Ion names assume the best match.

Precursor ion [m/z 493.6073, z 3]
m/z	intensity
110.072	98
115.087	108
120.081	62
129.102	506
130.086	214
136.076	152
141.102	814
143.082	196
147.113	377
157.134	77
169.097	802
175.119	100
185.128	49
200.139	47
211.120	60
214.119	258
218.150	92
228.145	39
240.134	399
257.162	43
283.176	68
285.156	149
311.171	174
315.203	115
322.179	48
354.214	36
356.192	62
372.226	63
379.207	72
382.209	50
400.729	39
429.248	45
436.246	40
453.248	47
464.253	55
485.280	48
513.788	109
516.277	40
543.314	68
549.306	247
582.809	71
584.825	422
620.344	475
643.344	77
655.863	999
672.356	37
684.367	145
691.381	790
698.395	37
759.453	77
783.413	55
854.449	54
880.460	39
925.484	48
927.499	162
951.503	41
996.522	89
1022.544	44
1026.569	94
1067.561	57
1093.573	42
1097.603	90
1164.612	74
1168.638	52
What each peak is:
655.863 → y15^2
141.102 → a2
169.097 → b2
691.381 → y16^2
129.102 → y1-18
620.344 → y14^2
584.825 → y13^2
240.134 → b3
147.113 → y1
214.119 → AAA internal
549.306 → y12^2
130.086 → y1-17
143.082 → AA internal
311.171 → b4
927.499 → y10
285.156 → y7-18^2
684.367 → y8
315.203 → y3
513.788 → y11^2
115.087 → AA-28 internal
1026.569 → y11
218.150 → y2
1097.603 → y12
1164.612 → b14
582.809 → b14^2
283.176 → a4
372.226 → y4
464.253 → y10^2
1168.638 → y13
382.209 → b5
200.139 → y2-18
453.248 → b6
429.248 → y5
516.277 → y6
354.214 → y4-18
Top hit: PAAAAAVSRPASGGPAK
Assignment confidence: 0.99
Alternatives: none
Monoisotopic mass: 1477.8001 Da
Error: -0.0 ppm
Cleavages seen: 14 of 16
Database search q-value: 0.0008
Source protein: Uncharacterized protein (Esi_0048_0111, D7G2R0)
Protein positions: 301-317
Taxon: Ectocarpus siliculosus
Residues the ladder does not order: S8-R9, P10-A11

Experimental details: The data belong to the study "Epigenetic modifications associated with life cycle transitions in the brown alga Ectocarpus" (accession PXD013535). This sample is of Ectocarpus siliculosus origin. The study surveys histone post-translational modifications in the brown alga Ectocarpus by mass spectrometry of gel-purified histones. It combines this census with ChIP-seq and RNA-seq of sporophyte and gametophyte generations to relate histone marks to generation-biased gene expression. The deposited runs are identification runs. The sample: strain: Ec32; material: histones from isolated nuclei; extract: acid-extracted histones, SDS-PAGE gel band, protease digest. Digestion enzyme: trypsin. Recorded with HCD fragmentation (instrument: Q Exactive HF-X).